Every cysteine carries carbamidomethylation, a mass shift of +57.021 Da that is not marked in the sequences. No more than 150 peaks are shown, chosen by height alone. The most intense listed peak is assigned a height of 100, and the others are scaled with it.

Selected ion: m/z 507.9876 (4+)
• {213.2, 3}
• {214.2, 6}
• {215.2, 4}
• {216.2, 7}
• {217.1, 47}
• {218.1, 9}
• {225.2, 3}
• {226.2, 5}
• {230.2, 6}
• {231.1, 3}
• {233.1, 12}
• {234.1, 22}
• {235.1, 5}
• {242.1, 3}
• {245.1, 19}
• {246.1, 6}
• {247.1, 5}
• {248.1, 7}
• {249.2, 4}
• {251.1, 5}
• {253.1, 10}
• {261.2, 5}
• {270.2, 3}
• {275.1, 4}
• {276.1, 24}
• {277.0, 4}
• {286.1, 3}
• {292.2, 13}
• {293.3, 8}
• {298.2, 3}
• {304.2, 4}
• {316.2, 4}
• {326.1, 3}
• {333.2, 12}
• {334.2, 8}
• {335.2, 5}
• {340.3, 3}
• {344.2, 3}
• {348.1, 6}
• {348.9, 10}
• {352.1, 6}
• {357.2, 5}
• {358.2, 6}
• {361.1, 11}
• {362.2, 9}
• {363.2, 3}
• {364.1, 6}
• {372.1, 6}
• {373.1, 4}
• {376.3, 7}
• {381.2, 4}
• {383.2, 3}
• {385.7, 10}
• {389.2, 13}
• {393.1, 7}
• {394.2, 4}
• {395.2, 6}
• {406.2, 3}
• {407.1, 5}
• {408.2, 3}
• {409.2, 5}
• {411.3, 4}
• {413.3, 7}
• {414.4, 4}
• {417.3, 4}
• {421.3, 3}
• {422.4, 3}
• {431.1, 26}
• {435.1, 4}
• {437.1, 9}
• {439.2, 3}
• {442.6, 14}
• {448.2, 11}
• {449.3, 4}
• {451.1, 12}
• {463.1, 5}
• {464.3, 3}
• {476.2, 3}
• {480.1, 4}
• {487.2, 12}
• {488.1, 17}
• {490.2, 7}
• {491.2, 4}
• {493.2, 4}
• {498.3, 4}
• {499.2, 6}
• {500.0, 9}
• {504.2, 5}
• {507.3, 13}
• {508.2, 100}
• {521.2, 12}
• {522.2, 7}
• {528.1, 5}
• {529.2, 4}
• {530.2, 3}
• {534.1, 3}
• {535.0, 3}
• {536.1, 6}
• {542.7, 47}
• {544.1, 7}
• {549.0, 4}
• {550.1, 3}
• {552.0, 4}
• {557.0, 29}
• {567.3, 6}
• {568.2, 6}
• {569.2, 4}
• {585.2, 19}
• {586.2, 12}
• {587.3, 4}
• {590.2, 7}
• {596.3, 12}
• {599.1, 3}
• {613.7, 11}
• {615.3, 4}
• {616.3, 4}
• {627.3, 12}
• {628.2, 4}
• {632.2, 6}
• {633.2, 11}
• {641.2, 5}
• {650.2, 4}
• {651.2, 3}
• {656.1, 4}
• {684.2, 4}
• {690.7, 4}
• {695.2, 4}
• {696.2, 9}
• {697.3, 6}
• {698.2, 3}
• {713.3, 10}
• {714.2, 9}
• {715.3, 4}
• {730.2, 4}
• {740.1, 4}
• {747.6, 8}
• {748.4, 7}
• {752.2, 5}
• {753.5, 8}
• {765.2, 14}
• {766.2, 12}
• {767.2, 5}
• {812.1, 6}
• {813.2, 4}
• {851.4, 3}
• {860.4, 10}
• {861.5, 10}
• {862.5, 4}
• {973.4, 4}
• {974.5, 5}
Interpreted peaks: {"234.1": "y2", "333.2": "y3", "448.2": "y4", "713.3": "y6", "860.4": "y7", "973.4": "y8", "487.2": "y8++", "747.6": "y12++", "245.1": "b2", "536.1": "b4", "650.2": "b5", "765.2": "b6", "217.1": "a2", "542.7": "y9-H2O++ or y9-NH3++", "585.2": "y5 or b9++", "449.3": "y4 13C"}
Best match: DEYKNDYQLFQHDVSK
Confidence: 99%
Runners-up: n/a
Molecular formula: C90H129N23O31
Calculated monoisotopic mass: 2027.9225 Da
Precursor mass error: -0.6 ppm
Matched intensity: 21%
Bond coverage: 10 of 15
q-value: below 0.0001
Species: Bacillus subtilis
Measured neutral mass: 2027.921 Da
Order taken from the database: D1-E2, Y3-K4, Y7-Q8, Q11-H12, S15-K16

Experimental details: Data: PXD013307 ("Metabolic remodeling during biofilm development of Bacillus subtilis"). Biological source: Bacillus subtilis subsp. subtilis NCIB 3610 = ATCC 6051 = DSM 10. Experimental condition: strain: NCIB 3610; material: pellicle biofilm cells; time: 32 h. The sample was digested using trypsin. Fragment ions were generated by HCD. Low-resolution MS/MS; allow 0.5 m/z on fragment masses.